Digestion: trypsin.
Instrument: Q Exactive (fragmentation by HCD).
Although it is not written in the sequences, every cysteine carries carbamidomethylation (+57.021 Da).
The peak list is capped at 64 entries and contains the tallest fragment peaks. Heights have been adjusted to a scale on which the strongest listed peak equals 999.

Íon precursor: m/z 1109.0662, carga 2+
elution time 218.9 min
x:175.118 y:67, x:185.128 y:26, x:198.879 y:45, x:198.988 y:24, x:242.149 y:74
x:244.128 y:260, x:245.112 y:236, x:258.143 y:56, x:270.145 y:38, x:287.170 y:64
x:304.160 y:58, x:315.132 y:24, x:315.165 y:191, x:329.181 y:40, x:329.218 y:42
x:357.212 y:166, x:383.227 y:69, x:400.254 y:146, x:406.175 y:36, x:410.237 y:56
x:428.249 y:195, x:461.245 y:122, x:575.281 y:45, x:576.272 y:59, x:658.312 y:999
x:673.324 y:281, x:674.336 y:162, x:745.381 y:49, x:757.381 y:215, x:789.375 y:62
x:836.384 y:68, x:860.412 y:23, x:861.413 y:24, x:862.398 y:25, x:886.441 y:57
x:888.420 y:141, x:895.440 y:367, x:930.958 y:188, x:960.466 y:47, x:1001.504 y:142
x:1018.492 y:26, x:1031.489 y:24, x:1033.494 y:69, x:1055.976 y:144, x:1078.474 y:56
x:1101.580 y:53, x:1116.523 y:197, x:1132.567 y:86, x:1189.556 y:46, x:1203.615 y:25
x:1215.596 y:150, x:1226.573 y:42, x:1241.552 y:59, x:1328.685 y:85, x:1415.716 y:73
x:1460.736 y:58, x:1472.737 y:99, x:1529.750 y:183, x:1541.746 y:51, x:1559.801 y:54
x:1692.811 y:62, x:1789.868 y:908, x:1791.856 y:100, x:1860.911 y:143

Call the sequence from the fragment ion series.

The precursor at m/z 1109.0662, charge 2+, has a neutral mass of 2216.118 Da.

We read the y series from the C-terminus, starting from water plus a proton (19.018):
y1 175.118: +156.100 = R
y2 304.160: +129.042 = E
y ion 658.312: +354.152 = unidentified residues
y ion 757.381: +99.069 = V
y ion 888.420: +131.039 = M
y ion 1001.504: +113.084 = L/I
y ion 1116.523: +115.019 = D
y ion 1215.596: +99.073 = V
y ion 1328.685: +113.089 = L/I
y ion 1415.716: +87.031 = S
y ion 1472.737: +57.021 = G
y ion 1529.750: +57.013 = G
y ion 1692.811: +163.061 = Y
y ion 1789.868: +97.057 = P
y ion 1860.911: +71.043 = A
Delta mass, final y ion to intact peptide (MH+): 356.21 = unidentified residues

b series read N-terminus first; origin at a proton (1.007):
b ion 244.128: +243.121 = a mass that would fit D + K, or G + W, or R + S
b ion 357.212: +113.084 = L/I
b ion 428.249: +71.037 = A
b ion 745.381: +317.132 = a mass that would fit M + W
b ion 1101.580: +356.199 = unidentified residues
b ion 1460.736: +359.156 = unidentified residues
b ion 1559.801: +99.065 = V

Partial sequence: [243.121]LAPYGGSLVDLMV[354.152]ER. Each L may be isoleucine.

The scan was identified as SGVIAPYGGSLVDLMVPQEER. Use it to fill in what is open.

243.121 Da is SGV, whose residues add up to 243.122.
354.152 Da is PQE, whose residues add up to 354.154.
Peptide mass: 2216.115 Da (calculated).

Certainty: 99%
What each peak is: y1 175.118; y2 304.160; y5 658.312; y6 757.381; y7 888.420; y8 1001.504; y9 1116.523; y10 1215.596; y11 1328.685; y12 1415.716; y13 1472.737; y14 1529.750; y15 1692.811; y16 1789.868; y16++ 895.440; y17 1860.911; y17++ 930.958; b3 244.128; b4 357.212; b5 428.249; b8 745.381; b12 1101.580; b15 1460.736; b16 1559.801; y16-H2O++ 886.441; b5-H2O 410.237; a4 329.218; a5 400.254; internal IA 185.128; internal GSL 258.143; internal GGSL 315.165; internal PYGGSL 575.281